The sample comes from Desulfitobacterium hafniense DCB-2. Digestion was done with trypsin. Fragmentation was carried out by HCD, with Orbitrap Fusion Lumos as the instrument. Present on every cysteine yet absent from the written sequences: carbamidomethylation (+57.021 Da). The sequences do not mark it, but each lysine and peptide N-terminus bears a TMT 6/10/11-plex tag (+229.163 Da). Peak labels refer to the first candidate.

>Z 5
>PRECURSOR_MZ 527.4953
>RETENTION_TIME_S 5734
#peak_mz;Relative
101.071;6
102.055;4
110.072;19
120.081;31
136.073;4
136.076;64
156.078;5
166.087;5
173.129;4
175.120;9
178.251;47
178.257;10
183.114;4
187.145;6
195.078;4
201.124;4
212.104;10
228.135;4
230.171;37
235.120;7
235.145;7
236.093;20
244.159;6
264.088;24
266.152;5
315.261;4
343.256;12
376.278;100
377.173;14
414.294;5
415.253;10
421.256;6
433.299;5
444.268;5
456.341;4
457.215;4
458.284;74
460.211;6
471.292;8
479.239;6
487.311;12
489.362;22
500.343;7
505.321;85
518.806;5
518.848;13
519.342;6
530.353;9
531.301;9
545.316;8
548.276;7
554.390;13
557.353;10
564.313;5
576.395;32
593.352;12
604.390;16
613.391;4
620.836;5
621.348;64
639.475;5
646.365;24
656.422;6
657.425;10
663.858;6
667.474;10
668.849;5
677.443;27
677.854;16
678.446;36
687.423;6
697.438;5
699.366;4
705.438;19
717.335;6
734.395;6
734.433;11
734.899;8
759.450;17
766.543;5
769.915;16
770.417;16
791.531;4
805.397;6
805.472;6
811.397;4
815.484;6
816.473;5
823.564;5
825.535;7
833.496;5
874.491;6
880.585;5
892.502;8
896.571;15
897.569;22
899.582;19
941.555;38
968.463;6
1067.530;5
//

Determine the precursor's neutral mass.
Using (m/z − 1.00728) × 5, the mass is 2632.440 Da.

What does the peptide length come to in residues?
Peptide length = 19 residues.

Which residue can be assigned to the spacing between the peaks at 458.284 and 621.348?
Between the peaks lies a gap of 163.064, matching tyrosine (Y), for which the residue mass is 163.063.

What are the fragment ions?
imm. Q = 101.071, imm. E = 102.055, imm. H = 110.072, imm. Y = 136.076, TV-CO internal = 173.129, TV-H2O internal = 183.114, TV internal = 201.124, NL internal = 228.135, intact tag = 230.171, PH internal = 235.120, y2-H2O++ = 244.159, a1+ = 315.261, b1+ = 343.256, y1+ = 376.278, b2+ = 458.284, HNNL internal = 479.239, y2-H2O+ = 487.311, y2+ = 505.321, a3+ = 593.352, y3+ = 604.390, b9++ = 620.836, b3+ = 621.348, b10-H2O++ = 668.849, b10++ = 677.854, y4-H2O+ = 687.423, y4+ = 705.438, b11++ = 734.395, b4+ = 734.433, b11++ iso1 = 734.899, b12++ = 769.915, b12++ iso1 = 770.417, b5+ = 805.472, y5-H2O+ = 815.484, y5-NH3+ = 816.473, y5+ = 833.496, b6-H2O+ = 874.491, b6+ = 892.502

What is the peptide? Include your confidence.
LDYLASPHNNLAYVQTVEK (very high)